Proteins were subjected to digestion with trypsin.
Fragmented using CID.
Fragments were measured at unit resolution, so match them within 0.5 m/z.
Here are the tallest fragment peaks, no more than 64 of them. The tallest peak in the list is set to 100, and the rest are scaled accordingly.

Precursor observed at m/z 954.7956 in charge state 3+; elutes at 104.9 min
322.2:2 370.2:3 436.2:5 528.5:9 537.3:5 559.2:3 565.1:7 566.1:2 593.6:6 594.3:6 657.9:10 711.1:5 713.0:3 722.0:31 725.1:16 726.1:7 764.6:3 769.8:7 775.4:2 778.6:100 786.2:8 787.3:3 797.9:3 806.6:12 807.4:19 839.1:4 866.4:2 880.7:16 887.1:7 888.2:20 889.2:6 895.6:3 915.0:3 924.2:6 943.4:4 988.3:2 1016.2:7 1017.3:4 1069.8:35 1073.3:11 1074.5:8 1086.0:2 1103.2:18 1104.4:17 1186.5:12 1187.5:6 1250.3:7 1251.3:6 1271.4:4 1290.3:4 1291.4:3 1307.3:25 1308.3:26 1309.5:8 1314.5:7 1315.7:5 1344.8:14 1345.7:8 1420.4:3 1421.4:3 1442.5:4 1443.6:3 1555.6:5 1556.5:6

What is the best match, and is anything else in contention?
(tmt)-EAEVQTWLQQIGFSQYC(cam)ENFR (confident, 99%)

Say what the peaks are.
778.6 b11²⁺
1069.8 b16²⁺
722.0 b10²⁺
1307.3 y10
888.2 y6
807.4 b12²⁺
1103.2 y8
725.1 y5
880.7 b13²⁺
1344.8 b20²⁺
1186.5 b8
1073.3 b7
657.9 b9²⁺
786.2 b5
1074.5 b7 M+1
565.1 y4
1016.2 y7
1250.3 y9
1314.5 b9
726.1 y5 M+1
889.2 y6 M+1
1251.3 y9 M+1
1556.5 b11 M+1
1187.5 b8 M+1
1555.6 b11
1290.3 y10-NH3
1017.3 y7 M+1
1442.5 b10
1443.6 b10 M+1
787.3 b5 M+1
1421.4 y11 M+1
559.2 b3
1420.4 y11
1291.4 y10-NH3 M+1
988.3 y15²⁺
566.1 y4 M+1